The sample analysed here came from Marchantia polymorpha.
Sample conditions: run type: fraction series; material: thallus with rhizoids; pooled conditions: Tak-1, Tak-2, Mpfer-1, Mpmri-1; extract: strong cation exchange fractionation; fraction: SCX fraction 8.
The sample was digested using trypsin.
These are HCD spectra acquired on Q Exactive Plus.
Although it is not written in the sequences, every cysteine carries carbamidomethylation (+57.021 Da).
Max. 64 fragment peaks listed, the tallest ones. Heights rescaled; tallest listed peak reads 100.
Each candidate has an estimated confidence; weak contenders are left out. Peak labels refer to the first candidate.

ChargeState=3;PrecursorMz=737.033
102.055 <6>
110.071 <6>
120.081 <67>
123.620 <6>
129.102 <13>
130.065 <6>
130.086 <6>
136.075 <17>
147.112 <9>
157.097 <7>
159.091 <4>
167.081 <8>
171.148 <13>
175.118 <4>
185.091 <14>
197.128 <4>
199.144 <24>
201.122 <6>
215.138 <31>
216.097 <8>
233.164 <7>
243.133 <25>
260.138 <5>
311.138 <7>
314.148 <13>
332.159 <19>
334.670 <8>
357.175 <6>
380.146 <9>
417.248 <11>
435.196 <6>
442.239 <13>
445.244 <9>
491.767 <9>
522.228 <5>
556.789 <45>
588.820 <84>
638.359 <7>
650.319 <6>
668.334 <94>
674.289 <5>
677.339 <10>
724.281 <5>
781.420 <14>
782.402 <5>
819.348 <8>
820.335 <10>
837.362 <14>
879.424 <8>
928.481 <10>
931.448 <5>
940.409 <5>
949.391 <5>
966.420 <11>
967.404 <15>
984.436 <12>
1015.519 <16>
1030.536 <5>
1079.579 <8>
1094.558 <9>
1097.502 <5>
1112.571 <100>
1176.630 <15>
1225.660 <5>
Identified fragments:
  147.112 y1
  442.239 y4
  668.334 y6
  334.670 y6++
  781.420 y7
  928.481 y8
  1015.519 y9
  1112.571 y10
  556.789 y10++
  1225.660 y11
  243.133 b2
  837.362 b7
  984.436 b8
  1097.502 b9
  129.102 y1-H2O
  130.086 y1-NH3
  650.319 y6-H2O
  1094.558 y10-H2O
  819.348 b7-H2O
  820.335 b7-NH3
  966.420 b8-H2O
  967.404 b8-NH3
  215.138 a2
  157.097 internal PS-CO
  167.081 internal PS-H2O
  185.091 internal PS
  216.097 internal SQ
  311.138 internal YF
  314.148 internal PSF-H2O
  332.159 internal PSF
  435.196 internal PEHA
  445.244 internal FIPS
  522.228 internal PEHAS
  102.055 imm. E
  110.071 imm. H
  120.081 imm. F
  136.075 imm. Y
Likeliest peptide: LEDTSQYFIPSFIPEHASK (confidence 99%)
Theoretical neutral mass: 2208.0739 Da
Share of listed intensity explained: 70%
Backbone bonds with an ion: 10 of 18
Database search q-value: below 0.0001
From protein: Uncharacterized protein (AXG93_625s1220, A0A176VDR8)
Position in protein: 867-885
Organism: Marchantia polymorpha
Stretches of unproven order: L1-E2, D3-Y7, P14-E15, H16-S18